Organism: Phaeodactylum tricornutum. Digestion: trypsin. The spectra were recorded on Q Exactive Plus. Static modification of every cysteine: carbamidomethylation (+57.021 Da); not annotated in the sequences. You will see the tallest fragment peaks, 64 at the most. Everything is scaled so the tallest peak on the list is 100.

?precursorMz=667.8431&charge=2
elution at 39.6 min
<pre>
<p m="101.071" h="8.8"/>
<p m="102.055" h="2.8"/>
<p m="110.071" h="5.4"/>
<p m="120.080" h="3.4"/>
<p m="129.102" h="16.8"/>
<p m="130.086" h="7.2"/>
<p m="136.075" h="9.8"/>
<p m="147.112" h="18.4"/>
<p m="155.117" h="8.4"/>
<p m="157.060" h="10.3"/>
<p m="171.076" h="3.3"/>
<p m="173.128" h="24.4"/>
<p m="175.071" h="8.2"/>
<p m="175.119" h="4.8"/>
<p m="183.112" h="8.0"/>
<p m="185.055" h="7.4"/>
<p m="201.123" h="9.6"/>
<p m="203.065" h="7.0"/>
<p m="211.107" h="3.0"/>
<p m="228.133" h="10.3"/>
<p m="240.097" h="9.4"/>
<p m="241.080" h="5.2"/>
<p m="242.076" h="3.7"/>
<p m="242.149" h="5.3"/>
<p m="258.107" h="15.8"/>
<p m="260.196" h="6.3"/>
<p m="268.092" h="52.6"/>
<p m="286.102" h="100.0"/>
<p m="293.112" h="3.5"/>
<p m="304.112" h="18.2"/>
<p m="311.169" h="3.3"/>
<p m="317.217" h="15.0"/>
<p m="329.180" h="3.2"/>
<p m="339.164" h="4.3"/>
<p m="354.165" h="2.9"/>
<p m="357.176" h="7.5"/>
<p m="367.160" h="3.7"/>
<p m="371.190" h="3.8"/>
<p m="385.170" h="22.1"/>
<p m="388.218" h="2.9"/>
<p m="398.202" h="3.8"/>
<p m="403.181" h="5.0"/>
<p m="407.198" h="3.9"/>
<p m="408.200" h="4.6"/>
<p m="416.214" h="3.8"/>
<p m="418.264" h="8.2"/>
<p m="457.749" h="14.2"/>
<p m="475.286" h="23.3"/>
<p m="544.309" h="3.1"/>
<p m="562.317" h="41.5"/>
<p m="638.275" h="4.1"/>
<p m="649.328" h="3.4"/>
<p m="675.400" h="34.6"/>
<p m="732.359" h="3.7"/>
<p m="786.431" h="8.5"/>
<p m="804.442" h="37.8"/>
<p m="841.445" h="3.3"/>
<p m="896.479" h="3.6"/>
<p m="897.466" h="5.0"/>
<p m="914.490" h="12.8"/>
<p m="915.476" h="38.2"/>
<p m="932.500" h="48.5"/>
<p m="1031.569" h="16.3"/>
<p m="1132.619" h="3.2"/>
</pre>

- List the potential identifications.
  #1 DSTVQELSGTGLK (confident)

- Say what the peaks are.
  - 147.112: y1
- 260.196: y2
- 317.217: y3
- 418.264: y4
- 475.286: y5
- 562.317: y6
- 675.400: y7
- 804.442: y8
- 932.500: y9
- 1031.569: y10
- 1132.619: y11
- 203.065: b2
- 304.112: b3
- 403.181: b4
- 129.102: y1-H2O
- 130.086: y1-NH3
- 544.309: y6-H2O
- 786.431: y8-H2O
- 914.490: y9-H2O
- 915.476: y9-NH3
- 457.749: y9-H2O++
- 185.055: b2-H2O
- 286.102: b3-H2O
- 385.170: b4-H2O
- 175.071: a2
- 173.128: int TV-CO
- 183.112: int TV-H2O
- 201.123: int TV
- 228.133: int VQ
- 240.097: int QE-H2O
- 258.107: int QE
- 311.169: int TVQ-H2O
- 329.180: int TVQ
- 339.164: int VQE-H2O
- 357.176: int VQE
- 371.190: int QEL
- 416.214: int STVQ
- 101.071: Q immonium
- 102.055: E immonium